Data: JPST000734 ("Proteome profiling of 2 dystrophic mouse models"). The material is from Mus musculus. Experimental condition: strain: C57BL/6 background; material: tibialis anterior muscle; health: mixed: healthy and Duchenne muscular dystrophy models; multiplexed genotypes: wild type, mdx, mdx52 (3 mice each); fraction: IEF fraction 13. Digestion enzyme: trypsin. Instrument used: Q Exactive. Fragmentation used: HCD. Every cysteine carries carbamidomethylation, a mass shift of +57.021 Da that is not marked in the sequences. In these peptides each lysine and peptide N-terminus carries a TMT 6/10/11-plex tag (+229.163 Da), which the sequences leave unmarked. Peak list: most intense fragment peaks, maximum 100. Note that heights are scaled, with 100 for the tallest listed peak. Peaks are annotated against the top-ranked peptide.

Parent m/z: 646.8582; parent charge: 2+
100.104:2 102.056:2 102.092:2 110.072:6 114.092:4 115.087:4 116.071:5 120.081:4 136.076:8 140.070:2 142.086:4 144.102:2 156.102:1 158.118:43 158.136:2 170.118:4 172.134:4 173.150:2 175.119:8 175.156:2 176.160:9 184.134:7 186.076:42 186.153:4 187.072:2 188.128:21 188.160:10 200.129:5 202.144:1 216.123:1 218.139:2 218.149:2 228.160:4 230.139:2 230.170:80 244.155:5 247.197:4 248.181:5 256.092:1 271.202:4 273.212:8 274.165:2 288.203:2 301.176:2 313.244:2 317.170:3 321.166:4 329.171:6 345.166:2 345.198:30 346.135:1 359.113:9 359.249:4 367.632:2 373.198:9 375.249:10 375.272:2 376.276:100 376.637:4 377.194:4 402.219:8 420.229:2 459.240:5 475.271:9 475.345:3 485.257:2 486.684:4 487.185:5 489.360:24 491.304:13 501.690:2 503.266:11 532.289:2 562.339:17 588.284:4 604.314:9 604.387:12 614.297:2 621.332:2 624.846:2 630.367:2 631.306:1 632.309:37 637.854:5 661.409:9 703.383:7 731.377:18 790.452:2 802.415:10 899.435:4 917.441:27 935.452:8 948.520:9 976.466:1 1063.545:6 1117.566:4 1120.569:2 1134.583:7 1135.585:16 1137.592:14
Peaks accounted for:
102.056	imm E
230.170	whole tag
345.198	b1
359.249	y1-NH3
376.276	y1
402.219	b2
475.271	a3
485.257	b3-H2O
491.304	y2
503.266	b3
562.339	y3
604.314	a4
614.297	b4-H2O
632.309	b4
637.854	precursor-H2O++
661.409	y4
703.383	a5
731.377	b5
790.452	y5
802.415	b6
899.435	b7-H2O
917.441	b7
948.520	y7
Ranking:
1) DGTEVADK [99%]
Theoretical neutral mass: 1291.7025 Da
Precursor error: -0.5 ppm
Share of listed intensity explained: 49%
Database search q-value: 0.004
Observed mass: 1291.702 Da
Residues whose order the peaks leave open: none